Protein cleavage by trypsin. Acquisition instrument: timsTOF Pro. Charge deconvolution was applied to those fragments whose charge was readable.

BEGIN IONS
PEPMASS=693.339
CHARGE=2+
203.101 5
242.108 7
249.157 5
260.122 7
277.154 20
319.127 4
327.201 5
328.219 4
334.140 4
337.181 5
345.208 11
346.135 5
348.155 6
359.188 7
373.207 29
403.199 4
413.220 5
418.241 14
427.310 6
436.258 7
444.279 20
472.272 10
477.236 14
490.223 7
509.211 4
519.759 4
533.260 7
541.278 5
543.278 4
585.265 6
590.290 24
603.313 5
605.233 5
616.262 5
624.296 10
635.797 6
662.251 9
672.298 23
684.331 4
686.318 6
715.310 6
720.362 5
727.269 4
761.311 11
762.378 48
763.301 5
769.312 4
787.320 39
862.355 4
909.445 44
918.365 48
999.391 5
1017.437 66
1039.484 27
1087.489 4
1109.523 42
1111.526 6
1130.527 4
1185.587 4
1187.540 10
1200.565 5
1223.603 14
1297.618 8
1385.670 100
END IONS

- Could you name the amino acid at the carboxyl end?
  It is lysine (K).

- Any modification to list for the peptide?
  Yes, the peptide has deamidation on N9.

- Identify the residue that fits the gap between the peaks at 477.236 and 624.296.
  The two peaks differ by 147.060; this matches phenylalanine (F), residue mass 147.068.

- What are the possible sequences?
  YLAEFATGN(+0.98)DRK (high)

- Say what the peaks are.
  249.16: a2 | 277.15: b2 | 348.16: internal AEF | 418.24: y3 | 477.24: b4 | 533.26: y4 | 590.29: y5 | 624.30: b5 | 684.33: precursor-H2O^2+ | 762.38: y7 | 909.45: y8 | 1109.52: y10 | 1385.67: precursor

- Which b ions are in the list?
  b2, b4 and b5.